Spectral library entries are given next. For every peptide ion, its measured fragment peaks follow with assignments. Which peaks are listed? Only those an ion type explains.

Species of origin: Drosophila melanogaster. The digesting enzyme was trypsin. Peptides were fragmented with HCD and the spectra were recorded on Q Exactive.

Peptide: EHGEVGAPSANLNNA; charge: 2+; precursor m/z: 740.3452
110.072[17] "Imm-H";
185.092[10] "internal PS";
186.087[10] "y2-H2O";
187.072[19] "y2-NH3";
200.139[10] "internal NL-CO";
204.098[18] "y2";
228.134[19] "internal NL";
229.094[16] "internal NN";
249.098[24] "b2-H2O";
267.109[35] "b2";
301.114[22] "y3-NH3";
306.120[11] "b3-H2O";
318.140[10] "y3";
324.130[12] "b3";
370.172[30] "internal PSAN";
435.161[24] "b4-H2O";
453.173[19] "b4";
483.260[13] "internal PSANL";
534.231[17] "b5-H2O";
552.242[21] "b5";
591.253[20] "b6-H2O";
597.301[11] "internal PSANLN";
609.265[12] "b6";
652.306[21] "a7";
662.289[28] "b7-H2O";
680.300[100] "b7";
783.364[11] "y8-NH3";
800.393[13] "y8";
935.425[15] "b10";
1031.458[11] "b11-H2O";
1049.466[25] "b11"
Est. probability: 0.99

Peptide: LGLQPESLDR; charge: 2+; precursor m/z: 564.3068
101.071[21] "Imm-Q";
102.055[8] "Imm-E";
143.118[10] "a2";
171.113[18] "b2";
173.128[5] "internal SL-CO";
175.119[28] "y1";
201.123[7] "internal SL";
242.149[13] "internal LQ";
284.196[19] "b3";
290.145[4] "y2";
299.170[7] "internal GLQ";
358.681[4] "y6²⁺";
413.706[10] "y7-H2O²⁺";
490.262[15] "y4";
619.305[5] "y5";
716.356[100] "y6";
827.389[10] "y7-NH3";
844.414[8] "y7";
1014.520[6] "y9"
Est. probability: 0.99

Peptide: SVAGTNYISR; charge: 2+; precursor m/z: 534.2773
101.071[2] "internal AG-CO";
129.066[2] "internal AG";
136.076[10] "Imm-Y";
159.076[2] "internal GT";
159.113[100] "a2";
175.119[8] "y1";
187.107[35] "b2";
212.103[1] "internal AGT-H2O";
216.097[2] "internal TN";
230.114[2] "internal AGT";
245.125[2] "y2-NH3";
258.144[3] "b3";
262.150[7] "y2";
368.194[2] "y6-H2O²⁺";
375.234[9] "y3";
396.703[4] "y7-H2O²⁺";
397.198[2] "y7-NH3²⁺";
432.221[2] "y8-H2O²⁺";
538.298[11] "y4";
635.316[2] "y5-NH3";
652.341[9] "y5";
753.387[7] "y6";
792.402[2] "y7-H2O";
810.409[24] "y7";
863.437[6] "y8-H2O";
881.446[62] "y8"
Est. probability: 0.99

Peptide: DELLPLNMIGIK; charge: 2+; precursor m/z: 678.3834
102.055[6] "Imm-E";
129.102[16] "y1-H2O";
147.113[8] "y1";
217.082[21] "a2";
245.077[100] "b2";
317.219[7] "y3";
325.187[11] "internal PLN";
330.166[5] "a3";
443.266[8] "y8²⁺";
456.226[11] "internal PLNM";
675.389[7] "y6";
885.522[41] "y8";
998.609[5] "y9"
Est. probability: 0.99